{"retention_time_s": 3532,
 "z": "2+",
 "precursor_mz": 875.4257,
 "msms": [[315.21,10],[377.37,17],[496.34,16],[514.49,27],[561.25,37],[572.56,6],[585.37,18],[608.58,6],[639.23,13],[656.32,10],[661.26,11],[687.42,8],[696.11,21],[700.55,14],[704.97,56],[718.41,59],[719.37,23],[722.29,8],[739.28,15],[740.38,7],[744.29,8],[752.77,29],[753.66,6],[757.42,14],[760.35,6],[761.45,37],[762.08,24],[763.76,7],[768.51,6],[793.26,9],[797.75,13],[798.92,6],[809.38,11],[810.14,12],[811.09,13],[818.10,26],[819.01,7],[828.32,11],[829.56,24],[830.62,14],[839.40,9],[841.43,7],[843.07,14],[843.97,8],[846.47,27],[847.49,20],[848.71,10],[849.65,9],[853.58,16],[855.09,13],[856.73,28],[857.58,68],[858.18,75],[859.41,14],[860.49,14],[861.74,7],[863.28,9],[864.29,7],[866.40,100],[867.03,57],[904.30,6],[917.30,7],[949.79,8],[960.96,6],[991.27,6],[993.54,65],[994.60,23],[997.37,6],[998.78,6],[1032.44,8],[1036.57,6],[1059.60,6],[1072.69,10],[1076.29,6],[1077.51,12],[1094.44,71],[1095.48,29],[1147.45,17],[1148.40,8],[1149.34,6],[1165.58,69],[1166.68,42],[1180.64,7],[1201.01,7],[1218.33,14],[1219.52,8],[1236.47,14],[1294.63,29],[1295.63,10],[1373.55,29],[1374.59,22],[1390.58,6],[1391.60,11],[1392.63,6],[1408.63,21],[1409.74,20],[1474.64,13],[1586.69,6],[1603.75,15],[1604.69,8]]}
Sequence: DIINEATFQGFHTEK
Chance of being right: 99%
Other possibilities: none
PTMs: none
Molecular formula: C78H116N20O26
Calculated mass: 1748.8370 Da
Mass error: -0.1 ppm
Share of listed intensity explained: 50%
Neutral mass: 1748.837 Da
Stretches of unproven order: F11-H12
Assignments: 377.37 y3 | 661.26 y5 | 718.41 y6 | 846.47 y7 | 993.54 y8 | 1094.44 y9 | 1165.58 y10 | 1294.63 y11 | 1408.63 y12 | 704.97 y12^2 | 761.45 y13^2 | 818.10 y14^2 | 585.37 b5 | 656.32 b6 | 757.42 b7 | 1032.44 b9 | 1373.55 b12 | 687.42 b12^2 | 1474.64 b13 | 1603.75 b14 | 496.34 y4-H2O | 1077.51 y9-NH3 | 1390.58 y12-H2O | 1586.69 b14-NH3 | 866.40 precursor-H2O^2 | 719.37 y6+i | 994.60 y8+i | 1095.48 y9+i | 1166.68 y10+i | 1295.63 y11+i | 1374.59 b12+i | 1409.74 y12+i | 1604.69 b14+i

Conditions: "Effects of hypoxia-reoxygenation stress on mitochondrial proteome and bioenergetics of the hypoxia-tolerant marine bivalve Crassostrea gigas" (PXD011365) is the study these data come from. The sample under study is from Magallana gigas. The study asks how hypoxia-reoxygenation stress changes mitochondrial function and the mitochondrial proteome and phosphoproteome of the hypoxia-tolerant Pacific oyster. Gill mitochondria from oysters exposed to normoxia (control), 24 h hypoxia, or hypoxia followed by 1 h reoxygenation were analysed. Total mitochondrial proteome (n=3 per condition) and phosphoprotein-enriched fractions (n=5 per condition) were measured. Recorded for this sample: material: gill mitochondria. The protein sample was treated with trypsin for digestion. Peptide fragmentation: CID. The fragment scans are low resolution (about ±0.5 m/z).